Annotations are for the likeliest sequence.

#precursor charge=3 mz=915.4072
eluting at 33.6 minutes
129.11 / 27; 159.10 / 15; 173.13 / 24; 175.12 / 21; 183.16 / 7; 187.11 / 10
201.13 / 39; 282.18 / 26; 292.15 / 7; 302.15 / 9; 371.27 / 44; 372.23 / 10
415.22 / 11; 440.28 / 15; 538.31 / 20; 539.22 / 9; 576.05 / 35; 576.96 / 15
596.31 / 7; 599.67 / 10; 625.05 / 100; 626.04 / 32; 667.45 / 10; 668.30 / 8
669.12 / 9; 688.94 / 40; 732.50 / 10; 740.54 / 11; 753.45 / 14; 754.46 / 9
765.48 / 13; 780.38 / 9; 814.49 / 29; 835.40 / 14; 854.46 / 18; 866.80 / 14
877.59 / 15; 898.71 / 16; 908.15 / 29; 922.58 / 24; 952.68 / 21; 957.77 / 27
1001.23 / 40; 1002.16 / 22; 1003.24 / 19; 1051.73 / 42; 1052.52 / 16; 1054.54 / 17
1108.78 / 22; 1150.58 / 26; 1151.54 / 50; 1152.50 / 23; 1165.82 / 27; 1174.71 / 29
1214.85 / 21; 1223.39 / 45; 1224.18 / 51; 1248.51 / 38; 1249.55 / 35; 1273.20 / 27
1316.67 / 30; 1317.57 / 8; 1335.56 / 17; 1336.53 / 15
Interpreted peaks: 175.12 y_1 +R; 371.27 y_3 +PV; 538.31 y_4 +S[Phospho]; 854.46 y_7 +NSD; 1054.54 y_9 +AE; 1151.54 y_10 +P; 1248.51 y_11 +P; 625.05 y_11 2+; 1335.56 y_12 +S; 732.50 y_13 2+ +K; 957.77 y_17 2+; 1001.23 y_18 2+ +S; 1051.73 y_19 2+ +T; 1108.78 y_20 2+ +N; 1165.82 y_21 2+ +N; 1223.39 y_22 2+ +D; 201.13 b_2 +LS; 415.22 b_4 +VD; 440.28 y_4-H3PO4; 1150.58 y_11-H3PO4; 183.16 b_2-H2O; 282.18 b_3-H2O; 173.13 a_2; 576.05 y_11-H3PO4 2+ or y_10 2+; 372.23 y_3 iso1; 539.22 y_4 iso1; 1152.50 y_10 iso1; 1249.55 y_11 iso1; 1336.53 y_12 iso1
Top candidate: LSVDNNTSATDYKSPPAENSDS[Phospho]PVR (confident)
Elemental formula: C110H175N32O48P; Mass error: +0.9 ppm; Matched intensity: 56%; Bond coverage: 16 of 24; Protein's organism: Mus musculus; Observed mass: 2743.200 Da; Stretches of unproven order: L1-S2, A9-Y12, A17-E18, N19-D21, P23-V24

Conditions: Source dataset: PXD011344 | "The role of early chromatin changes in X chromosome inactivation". Sample from Mus musculus. Nuclear extracts, anti-FLAG M2 magnetic bead IP, on-bead trypsin/LysC digestion, C18 StageTip desalting; nano-LC on 50 cm C18 column, 100 min gradient, Orbitrap Fusion with HCD fragmentation and ion trap MS2; label-free quantification. Recorded for this sample: strain: TX1072 female embryonic stem cell line or derived clone; material: embryonic stem cell nuclear extract; extract: anti-FLAG immunoprecipitation, on-bead digest. Cleavage enzyme: trypsin. The measurements used Orbitrap Fusion as the mass spectrometer and HCD for fragmentation. Low-resolution MS/MS; allow 0.5 m/z on fragment masses.